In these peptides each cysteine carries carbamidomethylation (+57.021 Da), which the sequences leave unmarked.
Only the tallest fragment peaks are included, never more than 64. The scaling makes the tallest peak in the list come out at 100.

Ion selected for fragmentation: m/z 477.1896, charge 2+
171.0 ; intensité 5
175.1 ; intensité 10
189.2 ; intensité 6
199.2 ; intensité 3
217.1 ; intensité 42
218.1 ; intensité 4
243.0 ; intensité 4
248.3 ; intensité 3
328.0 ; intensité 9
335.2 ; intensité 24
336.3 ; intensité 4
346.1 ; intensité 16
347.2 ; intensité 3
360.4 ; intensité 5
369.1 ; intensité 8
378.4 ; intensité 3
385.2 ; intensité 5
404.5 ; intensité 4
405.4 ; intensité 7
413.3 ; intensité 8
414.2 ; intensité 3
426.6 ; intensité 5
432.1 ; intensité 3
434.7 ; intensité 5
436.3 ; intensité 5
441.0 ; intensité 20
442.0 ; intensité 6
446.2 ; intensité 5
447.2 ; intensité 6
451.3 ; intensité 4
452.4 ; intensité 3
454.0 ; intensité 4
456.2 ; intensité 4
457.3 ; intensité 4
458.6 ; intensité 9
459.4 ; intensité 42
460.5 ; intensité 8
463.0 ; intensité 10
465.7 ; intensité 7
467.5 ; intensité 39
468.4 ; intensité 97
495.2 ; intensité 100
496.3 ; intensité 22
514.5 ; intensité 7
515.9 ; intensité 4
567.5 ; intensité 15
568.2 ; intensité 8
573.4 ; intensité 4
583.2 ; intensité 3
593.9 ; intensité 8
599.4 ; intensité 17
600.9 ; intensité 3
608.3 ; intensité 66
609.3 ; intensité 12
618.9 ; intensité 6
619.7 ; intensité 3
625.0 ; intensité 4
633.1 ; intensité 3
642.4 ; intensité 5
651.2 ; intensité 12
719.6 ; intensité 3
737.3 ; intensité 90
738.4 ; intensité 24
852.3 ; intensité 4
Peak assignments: [(175.1, "y1 +R"), (335.2, "y2 +C"), (495.2, "y3 +C"), (608.3, "y4 +L"), (737.3, "y5 +E"), (369.1, "y5++"), (852.3, "y6 +D"), (426.6, "y6++"), (217.1, "b2 +TD"), (346.1, "b3 +E"), (459.4, "b4 +L"), (328.0, "b3-H2O"), (468.4, "parent-H2O++"), (460.5, "b4 13C"), (496.3, "y3 13C"), (609.3, "y4 13C"), (738.4, "y5 13C")]
Proposed peptide: TDELCCR - 99%
Modified residues: only the fixed ones | Molecular formula: C35H60N12O15S2 | Monoisotopic mass: 952.3743 Da | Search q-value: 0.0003 | Protein's organism: Oryza sativa | Residues the ladder does not order: none

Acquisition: The sample is from Oryza sativa. The sample: material: undifferentiated cultured cells; extract: tryptic digest; fraction: IEF fraction 1. Protease for the digest: trypsin. Run on LTQ Orbitrap. Expect fragment mass errors of up to 0.5 m/z.